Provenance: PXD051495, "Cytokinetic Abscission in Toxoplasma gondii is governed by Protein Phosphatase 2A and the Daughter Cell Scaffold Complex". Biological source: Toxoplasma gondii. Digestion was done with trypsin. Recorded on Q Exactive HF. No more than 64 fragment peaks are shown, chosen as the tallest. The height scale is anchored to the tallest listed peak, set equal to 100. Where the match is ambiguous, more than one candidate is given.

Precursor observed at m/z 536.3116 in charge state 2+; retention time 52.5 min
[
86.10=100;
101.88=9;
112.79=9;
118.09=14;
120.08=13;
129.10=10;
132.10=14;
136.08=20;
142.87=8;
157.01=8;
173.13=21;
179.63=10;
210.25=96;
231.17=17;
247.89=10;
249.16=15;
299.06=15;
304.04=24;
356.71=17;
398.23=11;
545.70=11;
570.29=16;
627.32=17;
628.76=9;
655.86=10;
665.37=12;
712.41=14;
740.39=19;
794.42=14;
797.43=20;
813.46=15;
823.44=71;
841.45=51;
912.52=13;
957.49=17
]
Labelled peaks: 132.10 y1; 231.17 y2; 570.29 b6; 627.32 b7; 740.39 b8; 841.45 b9; 823.44 b9-H2O; 712.41 a8; 86.10 L/I immonium
First choice: ADRVGAGLTVL [99%]
Intensity explained: 43%; Source protein: Immune mapped protein 2 N-terminal domain-containing protein (TGME49_227030, A0A125YJ56); Location: 160-170; Species: Toxoplasma gondii; Observed mass: 1070.609 Da; Stretches of unproven order: A1-A6